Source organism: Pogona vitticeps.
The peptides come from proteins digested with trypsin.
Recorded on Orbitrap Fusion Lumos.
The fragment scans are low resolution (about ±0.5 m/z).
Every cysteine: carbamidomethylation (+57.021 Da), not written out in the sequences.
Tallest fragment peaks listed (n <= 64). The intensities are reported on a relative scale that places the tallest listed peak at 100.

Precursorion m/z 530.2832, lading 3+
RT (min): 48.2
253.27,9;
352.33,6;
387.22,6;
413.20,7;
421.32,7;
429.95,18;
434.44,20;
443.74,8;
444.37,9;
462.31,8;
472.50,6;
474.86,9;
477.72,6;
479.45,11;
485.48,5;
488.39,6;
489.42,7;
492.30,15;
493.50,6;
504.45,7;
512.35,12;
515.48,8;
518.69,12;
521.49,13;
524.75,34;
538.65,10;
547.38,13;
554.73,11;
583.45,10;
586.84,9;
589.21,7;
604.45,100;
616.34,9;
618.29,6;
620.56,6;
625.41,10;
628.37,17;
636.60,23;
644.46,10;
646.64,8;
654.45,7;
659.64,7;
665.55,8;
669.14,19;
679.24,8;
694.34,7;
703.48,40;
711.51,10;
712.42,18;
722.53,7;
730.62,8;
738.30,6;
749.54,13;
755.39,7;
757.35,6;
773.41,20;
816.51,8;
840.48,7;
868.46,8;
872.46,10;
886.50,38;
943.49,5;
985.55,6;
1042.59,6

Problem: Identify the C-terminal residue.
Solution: Arginine, i.e. R.

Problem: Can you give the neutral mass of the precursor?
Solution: 1587.828 Da, where the mass equals 3 times (m/z − 1.00728).

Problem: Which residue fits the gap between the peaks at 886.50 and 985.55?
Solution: The gap comes to 99.05. The residue that fits is valine (V), residue mass 99.07.

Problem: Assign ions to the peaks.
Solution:
y6++: 352.33
b6++: 387.22
b11+++: 429.95
y3: 434.44
b7++: 443.74
b4: 515.48
p-H2O+++: 524.75
y4: 547.38
y5: 604.45
y6: 703.48
b6-H2O: 755.39
b6: 773.41
y7: 816.51
b7: 886.50
b8: 985.55
b9: 1042.59

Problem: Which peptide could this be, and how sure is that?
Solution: {"KKEEEELVGLMQR": "99%"}